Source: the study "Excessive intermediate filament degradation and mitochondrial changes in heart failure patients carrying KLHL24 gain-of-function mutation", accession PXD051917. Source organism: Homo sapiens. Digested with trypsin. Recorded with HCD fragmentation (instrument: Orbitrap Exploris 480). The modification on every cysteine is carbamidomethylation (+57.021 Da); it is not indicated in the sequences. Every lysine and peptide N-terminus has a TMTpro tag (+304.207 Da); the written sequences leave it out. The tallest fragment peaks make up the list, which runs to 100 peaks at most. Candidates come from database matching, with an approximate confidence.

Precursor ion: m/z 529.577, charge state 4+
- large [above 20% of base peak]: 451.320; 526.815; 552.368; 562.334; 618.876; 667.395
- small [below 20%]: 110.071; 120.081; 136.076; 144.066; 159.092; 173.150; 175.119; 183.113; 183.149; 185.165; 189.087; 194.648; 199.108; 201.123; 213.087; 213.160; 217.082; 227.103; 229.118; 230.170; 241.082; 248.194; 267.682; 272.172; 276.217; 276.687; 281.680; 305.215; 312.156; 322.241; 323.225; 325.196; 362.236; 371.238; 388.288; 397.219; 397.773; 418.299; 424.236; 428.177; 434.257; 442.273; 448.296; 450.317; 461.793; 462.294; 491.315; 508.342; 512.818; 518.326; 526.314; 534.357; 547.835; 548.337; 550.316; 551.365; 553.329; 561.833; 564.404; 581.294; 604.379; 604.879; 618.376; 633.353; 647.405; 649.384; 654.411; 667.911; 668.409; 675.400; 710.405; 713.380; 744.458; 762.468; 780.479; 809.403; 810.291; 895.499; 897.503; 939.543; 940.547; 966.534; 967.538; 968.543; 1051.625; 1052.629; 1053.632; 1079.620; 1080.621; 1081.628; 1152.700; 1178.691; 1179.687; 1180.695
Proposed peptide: GKEEALVLDTK
How sure: 0.99
PTMs: only the fixed ones
Elemental formula: C76[13C]21H166N16[15N]6O28
Calculated mass: 2114.2769 Da
Share of listed intensity explained: 61%
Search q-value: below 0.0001
From protein: Protein unc-45 homolog B (UNC45B, Q8IWX7)
Organism: Homo sapiens
Precursor neutral mass: 2114.279 Da
Fragment ions:
451.320 → y1
552.368 → y2
276.687 → y2^2
667.395 → y3
780.479 → y4
362.236 → b1
397.773 → b2^2
462.294 → b3^2
1052.629 → b4
526.815 → b4^2
562.334 → b5^2
618.876 → b6^2
668.409 → b7^2
534.357 → y2-H2O
267.682 → y2-H2O^2
649.384 → y3-H2O
325.196 → y3-H2O^2
762.468 → y4-H2O
553.329 → b5-H2O^2
185.165 → internal LV-CO
189.087 → internal DT-CO
201.123 → internal LD-CO
213.160 → internal LV
217.082 → internal DT
229.118 → internal LD
305.215 → cleaved tag